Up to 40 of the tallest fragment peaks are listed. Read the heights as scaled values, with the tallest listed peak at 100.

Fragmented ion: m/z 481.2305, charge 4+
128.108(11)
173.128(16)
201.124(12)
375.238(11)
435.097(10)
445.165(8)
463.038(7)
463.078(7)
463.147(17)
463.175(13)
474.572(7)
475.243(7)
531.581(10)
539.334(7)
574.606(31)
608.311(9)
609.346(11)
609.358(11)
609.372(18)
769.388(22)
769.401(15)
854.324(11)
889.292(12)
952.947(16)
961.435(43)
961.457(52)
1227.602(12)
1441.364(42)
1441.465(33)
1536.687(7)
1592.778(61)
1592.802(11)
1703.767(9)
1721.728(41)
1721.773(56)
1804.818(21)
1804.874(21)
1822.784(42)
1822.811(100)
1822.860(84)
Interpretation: VTEGNGHVEMVC[+57.0215]PHLSR - almost certain
Formula: C79H128N26O26S2 | Monoisotopic mass: 1920.8935 Da | Precursor error: -0.3 ppm | Intensity explained: 40% | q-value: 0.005 | Specificity: one end was not made by the enzyme
Annotation: y3 375.238, y5 609.346, y6 769.388, y10 1227.602, y12³⁺ 474.572, y14³⁺ 531.581, y15 1721.773, y15³⁺ 574.606, y16 1822.811, b2 201.124, y15-H2O 1703.767, y16-H2O 1804.818, a2 173.128, p²⁺ 961.457

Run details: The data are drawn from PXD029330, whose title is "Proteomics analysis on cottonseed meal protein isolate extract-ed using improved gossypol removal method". organism=Gossypium hirsutum. Recorded for this sample: material: cottonseed meal protein isolate; treatment: gossypol removal (phosphoric acid in ethanol). Digestion of the proteins employed trypsin. Which instrument? TripleTOF 6600.